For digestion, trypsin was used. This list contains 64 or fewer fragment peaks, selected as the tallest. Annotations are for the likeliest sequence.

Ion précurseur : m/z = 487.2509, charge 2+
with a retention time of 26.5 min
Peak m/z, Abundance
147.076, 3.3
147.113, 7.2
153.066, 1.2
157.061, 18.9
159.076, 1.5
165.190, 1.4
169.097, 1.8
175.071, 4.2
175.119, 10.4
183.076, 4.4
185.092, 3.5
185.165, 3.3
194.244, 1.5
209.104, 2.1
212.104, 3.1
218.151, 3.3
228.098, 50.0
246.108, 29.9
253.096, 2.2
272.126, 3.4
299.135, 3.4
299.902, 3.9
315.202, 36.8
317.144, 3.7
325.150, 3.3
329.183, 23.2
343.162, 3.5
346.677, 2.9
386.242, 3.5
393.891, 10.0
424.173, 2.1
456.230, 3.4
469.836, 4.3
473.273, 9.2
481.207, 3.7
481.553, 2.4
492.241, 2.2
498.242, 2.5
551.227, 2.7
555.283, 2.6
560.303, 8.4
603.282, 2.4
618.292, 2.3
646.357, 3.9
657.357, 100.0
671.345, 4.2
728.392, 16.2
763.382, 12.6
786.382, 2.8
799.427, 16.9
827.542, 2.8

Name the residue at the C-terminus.
It is lysine (K).

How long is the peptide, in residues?
Its length is 11 residues.

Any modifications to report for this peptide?
Nope.

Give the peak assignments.
147.113 -> y1 +K; 218.151 -> y2 +A; 315.202 -> y3 +P; 386.242 -> y4 +A; 473.273 -> y5 +S; 560.303 -> y6 +S; 657.357 -> y7 +P; 329.183 -> y7^2; 728.392 -> y8 +A; 799.427 -> y9 +A; 175.071 -> b2 +SS; 246.108 -> b3 +A; 317.144 -> b4 +A; 157.061 -> b2-H2O; 228.098 -> b3-H2O; 299.135 -> b4-H2O; 147.076 -> a2; 159.076 -> SA internal; 169.097 -> AP internal; 185.092 -> PS internal; 272.126 -> PSS internal; 343.162 -> APSS internal

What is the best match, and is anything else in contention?
SSAAPSSAPAK 0.99